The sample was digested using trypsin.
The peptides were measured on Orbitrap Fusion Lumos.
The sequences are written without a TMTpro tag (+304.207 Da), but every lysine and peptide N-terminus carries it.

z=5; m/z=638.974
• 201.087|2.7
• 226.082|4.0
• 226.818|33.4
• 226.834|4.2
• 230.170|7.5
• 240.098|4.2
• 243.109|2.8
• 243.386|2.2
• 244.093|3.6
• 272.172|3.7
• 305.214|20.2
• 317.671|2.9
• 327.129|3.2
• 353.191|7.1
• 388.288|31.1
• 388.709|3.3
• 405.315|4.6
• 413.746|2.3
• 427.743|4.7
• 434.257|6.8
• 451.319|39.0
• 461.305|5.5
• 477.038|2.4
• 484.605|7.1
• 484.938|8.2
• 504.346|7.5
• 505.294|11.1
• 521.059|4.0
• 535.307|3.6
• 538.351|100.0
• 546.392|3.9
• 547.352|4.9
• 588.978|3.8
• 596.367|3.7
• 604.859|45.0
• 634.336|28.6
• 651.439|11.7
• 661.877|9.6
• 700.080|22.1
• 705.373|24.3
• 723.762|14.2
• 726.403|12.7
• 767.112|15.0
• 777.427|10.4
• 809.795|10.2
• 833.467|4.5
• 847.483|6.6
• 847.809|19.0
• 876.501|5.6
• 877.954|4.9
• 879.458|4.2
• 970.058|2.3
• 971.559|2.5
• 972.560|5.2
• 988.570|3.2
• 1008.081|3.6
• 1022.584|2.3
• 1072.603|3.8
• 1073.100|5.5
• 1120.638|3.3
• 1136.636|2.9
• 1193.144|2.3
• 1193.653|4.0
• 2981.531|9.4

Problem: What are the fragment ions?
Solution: {"int(AE)": 201.087, "int(NE-H2O)": 226.082, "int(QN)": 243.109, "int(NE)": 244.093, "cleaved tag": 305.214, "b1": 434.257, "y1": 451.319, "int(AK)": 504.346, "b2": 505.294, "y2": 538.351, "int(LK)": 546.392, "int(KN)": 547.352, "b6++": 604.859, "b3": 634.336, "y3": 651.439, "b7++": 661.877, "b11+++": 700.080, "b4": 705.373, "b12+++": 723.762, "b8++": 726.403, "b10++": 833.467, "b15+++": 847.483, "y6": 1022.584}

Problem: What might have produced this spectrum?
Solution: EAEAAKNETLKAEQNLSK
Est. probability: 99%

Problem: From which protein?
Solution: Uncharacterized protein (Bd2697, Q6MJS2), residues 185 to 202.

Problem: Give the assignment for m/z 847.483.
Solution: Ion: b15+++. m/z: 847.483. Corresponds to the first 15 residues (EAEAAKNETLKAEQN), charge 3+.

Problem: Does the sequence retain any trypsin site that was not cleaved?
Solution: Missed sites: 2, after K6 and K11.